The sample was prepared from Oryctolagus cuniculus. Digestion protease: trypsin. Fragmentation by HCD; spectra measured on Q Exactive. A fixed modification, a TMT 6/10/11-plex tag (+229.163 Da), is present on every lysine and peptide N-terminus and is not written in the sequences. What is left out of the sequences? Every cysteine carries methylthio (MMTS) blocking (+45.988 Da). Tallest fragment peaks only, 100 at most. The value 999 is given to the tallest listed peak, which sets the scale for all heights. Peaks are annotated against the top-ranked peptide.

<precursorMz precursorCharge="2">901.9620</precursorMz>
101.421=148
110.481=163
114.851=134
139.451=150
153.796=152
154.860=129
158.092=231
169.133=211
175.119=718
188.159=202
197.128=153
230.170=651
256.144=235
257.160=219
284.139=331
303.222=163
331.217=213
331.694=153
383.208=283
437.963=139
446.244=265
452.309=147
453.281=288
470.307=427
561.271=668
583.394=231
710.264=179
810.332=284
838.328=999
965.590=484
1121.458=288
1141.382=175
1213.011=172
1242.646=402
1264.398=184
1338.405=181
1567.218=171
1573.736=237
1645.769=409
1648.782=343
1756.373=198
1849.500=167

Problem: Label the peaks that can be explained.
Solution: 175.119 [y1+], 470.307 [y4+], 583.394 [y5+], 965.590 [y8+], 1242.646 [y10+], 331.217 [b1+], 446.244 [b2+], 561.271 [b3+], 710.264 [b4+], 838.328 [b5+], 1121.458 [b7+], 158.092 [y1-NH3+], 257.160 [y2-NH3+], 453.281 [y4-NH3+], 303.222 [a1+], 810.332 [a5+], 169.133 [PV-CO internal], 197.128 [PV internal], 256.144 [PW-CO internal], 284.139 [PW internal], 383.208 [PWV internal], 230.170 [tag ion]

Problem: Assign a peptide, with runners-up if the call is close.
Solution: TDDCQPWVLPVVR
ID confidence: 0.99

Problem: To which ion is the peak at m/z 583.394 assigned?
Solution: m/z 583.394 is due to y5+, that is, the last 5 residues (LPVVR), charge 1+.

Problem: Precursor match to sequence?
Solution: With a calculated m/z of 901.9602, the error comes to +2.0 ppm.